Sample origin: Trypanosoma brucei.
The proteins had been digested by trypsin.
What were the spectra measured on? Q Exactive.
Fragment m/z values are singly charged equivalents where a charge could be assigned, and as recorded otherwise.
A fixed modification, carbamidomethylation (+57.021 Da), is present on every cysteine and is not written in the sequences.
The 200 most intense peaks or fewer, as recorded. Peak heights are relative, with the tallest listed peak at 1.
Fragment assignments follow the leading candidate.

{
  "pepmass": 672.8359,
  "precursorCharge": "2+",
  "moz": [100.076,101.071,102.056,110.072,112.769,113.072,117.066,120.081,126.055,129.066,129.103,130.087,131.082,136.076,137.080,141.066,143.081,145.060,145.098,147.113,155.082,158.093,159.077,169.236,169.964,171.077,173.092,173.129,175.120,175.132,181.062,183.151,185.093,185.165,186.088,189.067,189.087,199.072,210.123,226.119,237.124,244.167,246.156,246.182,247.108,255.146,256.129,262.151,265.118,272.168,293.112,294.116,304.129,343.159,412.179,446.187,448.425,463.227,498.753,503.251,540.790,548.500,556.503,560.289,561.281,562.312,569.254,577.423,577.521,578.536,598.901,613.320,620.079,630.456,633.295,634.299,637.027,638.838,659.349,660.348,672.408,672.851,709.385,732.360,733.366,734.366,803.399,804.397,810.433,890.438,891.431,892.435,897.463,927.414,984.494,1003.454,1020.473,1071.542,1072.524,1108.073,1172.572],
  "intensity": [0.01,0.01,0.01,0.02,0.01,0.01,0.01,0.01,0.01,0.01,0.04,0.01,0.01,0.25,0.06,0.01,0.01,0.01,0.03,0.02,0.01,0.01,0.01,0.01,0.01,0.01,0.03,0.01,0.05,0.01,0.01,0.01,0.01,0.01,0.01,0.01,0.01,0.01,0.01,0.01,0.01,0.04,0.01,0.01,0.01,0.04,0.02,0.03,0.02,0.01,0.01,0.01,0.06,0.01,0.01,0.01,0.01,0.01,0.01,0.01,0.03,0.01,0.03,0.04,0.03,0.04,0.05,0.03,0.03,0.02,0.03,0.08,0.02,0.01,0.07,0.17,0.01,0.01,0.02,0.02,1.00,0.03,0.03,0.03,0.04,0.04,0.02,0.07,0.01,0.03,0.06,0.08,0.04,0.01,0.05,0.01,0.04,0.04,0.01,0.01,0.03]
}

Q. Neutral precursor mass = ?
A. Taking the proton mass 1.00728 off the m/z and then multiplying by 2 gives 1343.657 Da.

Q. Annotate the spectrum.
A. 147.113 is y1 +K; 246.182 is y2 +V; 562.312 is y6; 709.385 is y7 +F; 810.433 is y8 +T; 897.463 is y9 +S; 984.494 is y10 +S; 1071.542 is y11 +S; 1172.572 is y12 +T; 173.092 is b2 +AT; 129.103 is y1-18; 130.087 is y1-17; 155.082 is b2-18; 256.129 is b3-18; 343.159 is b4-18; 145.098 is a2; 120.081 is F immonium

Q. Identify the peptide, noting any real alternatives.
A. ATTSSSTFGTGTVK
Assignment confidence: confident

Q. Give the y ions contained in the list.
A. y1, y2, y6, y7, y8, y9, y10, y11 and y12.

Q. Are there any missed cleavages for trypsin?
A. The peptide contains none.